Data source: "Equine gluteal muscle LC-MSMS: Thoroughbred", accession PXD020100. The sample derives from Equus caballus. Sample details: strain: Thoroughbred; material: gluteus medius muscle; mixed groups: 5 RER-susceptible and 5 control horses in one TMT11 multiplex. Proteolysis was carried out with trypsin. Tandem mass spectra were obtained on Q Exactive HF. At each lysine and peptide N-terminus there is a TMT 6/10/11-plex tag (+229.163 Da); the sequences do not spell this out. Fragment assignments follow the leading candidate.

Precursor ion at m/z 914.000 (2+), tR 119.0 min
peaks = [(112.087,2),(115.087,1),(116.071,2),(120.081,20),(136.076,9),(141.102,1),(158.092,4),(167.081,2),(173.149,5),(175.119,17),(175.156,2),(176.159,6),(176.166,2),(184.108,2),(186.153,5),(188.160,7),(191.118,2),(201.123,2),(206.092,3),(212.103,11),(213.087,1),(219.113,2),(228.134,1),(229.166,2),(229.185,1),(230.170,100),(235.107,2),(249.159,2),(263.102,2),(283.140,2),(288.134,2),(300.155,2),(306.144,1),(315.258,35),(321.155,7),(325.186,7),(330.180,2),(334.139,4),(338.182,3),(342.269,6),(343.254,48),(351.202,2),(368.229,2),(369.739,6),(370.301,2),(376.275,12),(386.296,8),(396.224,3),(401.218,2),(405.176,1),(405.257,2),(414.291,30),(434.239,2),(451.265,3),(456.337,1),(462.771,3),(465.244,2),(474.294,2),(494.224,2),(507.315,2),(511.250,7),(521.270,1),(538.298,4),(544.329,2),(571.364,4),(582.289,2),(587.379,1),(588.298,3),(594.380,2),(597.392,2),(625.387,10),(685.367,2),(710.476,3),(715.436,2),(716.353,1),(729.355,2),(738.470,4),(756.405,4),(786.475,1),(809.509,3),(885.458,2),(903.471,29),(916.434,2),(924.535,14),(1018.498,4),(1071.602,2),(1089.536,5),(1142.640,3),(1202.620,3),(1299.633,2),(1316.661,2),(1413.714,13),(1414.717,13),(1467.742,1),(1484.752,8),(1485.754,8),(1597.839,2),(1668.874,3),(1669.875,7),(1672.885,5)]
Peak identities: imm(R-NH3) at 112.087, imm(F) at 120.081, imm(Y) at 136.076, y1-NH3 at 158.092, y1 at 175.119, internal-PN-CO at 184.108, internal-FA-CO at 191.118, internal-SL at 201.123, internal-PN at 212.103, internal-FA at 219.113, internal-NL at 228.134, tag ion at 230.170, internal-FS at 235.107, internal-DF at 263.102, internal-APN at 283.140, internal-AFS-H2O at 288.134, internal-LAD at 300.155, internal-AFS at 306.144, a1 at 315.258, y2-NH3 at 321.155, internal-PNL at 325.186, internal-ADF at 334.139, y2 at 338.182, b1 at 343.254, a2 at 386.296, internal-APNL at 396.224, internal-ADFA at 405.176, b2 at 414.291, y3-NH3 at 434.239, y3 at 451.265, internal-PNLAD at 511.250, y4-NH3 at 521.270, y4 at 538.298, a4 at 597.392, b4 at 625.387, y5 at 685.367, a5 at 710.476, b5 at 738.470, y6 at 756.405, b6 at 809.509, y7-H2O at 885.458, y7 at 903.471, b7 at 924.535, y8 at 1018.498, b8 at 1071.602, y9 at 1089.536, b9 at 1142.640, y10 at 1202.620, y11-NH3 at 1299.633, y11 at 1316.661, y12 at 1413.714, y12 13C at 1414.717, y13 at 1484.752, y13 13C at 1485.754
Top candidate: IAPNLADFAFSLYR
Confidence: 99%
Alternative assignments: none
Calculated monoisotopic mass: 1825.9930 Da
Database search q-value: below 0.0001
Neutral mass: 1825.985 Da